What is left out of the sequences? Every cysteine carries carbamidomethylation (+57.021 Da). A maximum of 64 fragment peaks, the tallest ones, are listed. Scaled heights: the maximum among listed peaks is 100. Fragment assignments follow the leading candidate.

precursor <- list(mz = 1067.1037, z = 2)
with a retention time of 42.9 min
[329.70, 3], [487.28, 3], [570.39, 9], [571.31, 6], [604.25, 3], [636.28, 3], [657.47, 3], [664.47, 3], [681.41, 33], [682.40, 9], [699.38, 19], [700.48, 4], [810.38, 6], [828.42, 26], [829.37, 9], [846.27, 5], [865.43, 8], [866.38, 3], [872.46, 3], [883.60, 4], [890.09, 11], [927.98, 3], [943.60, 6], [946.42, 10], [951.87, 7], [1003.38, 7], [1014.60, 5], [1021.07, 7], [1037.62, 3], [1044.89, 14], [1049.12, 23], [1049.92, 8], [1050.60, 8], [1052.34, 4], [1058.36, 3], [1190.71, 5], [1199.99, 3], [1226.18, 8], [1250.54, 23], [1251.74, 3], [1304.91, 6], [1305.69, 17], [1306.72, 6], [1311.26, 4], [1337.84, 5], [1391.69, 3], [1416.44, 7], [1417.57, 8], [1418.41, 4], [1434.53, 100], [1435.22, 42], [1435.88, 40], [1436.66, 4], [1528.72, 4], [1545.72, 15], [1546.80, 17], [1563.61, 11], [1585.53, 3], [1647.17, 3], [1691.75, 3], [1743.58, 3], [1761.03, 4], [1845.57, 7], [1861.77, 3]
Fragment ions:
- y4+, 487.28
- y7+, 828.42
- y8+, 943.60
- y11+, 1250.54
- y12+, 1337.84
- y13+, 1434.53
- y14+, 1563.61
- y15+, 1691.75
- y16++, 890.09
- y17++, 946.42
- b5+, 570.39
- b8+, 883.60
- b11+, 1190.71
- b12+, 1305.69
- y7-H2O+, 810.38
- y14-H2O+, 1545.72
- y14-NH3+, 1546.80
- b6-H2O+, 681.41
- b8-H2O+, 865.43
- y6+ or b6+, 699.38
- y7+ 13C, 829.37
- b12+ 13C, 1306.72
Possible peptides:
- KLLSKEPSPPIDEVINTPR [near certain, 99%]
Mods: none; Chemical formula: C95H161N25O30; Theoretical neutral mass: 2132.1841 Da; Mass error: +4.1 ppm; Share of listed intensity explained: 54%; Backbone bonds with an ion: 10 of 18; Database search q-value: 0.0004; Organism: Homo sapiens; Observed mass: 2132.193 Da

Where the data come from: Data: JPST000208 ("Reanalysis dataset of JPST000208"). Source species: Homo sapiens. Experimental condition: material: cultured cells; health: colorectal cancer; mixed cell lines: SW480 (non-metastatic) and SW620 (metastatic). Protein digestion was performed with trypsin. For these measurements the instrument was LTQ Orbitrap Velos. MS2 resolution: low (0.5 m/z tolerance).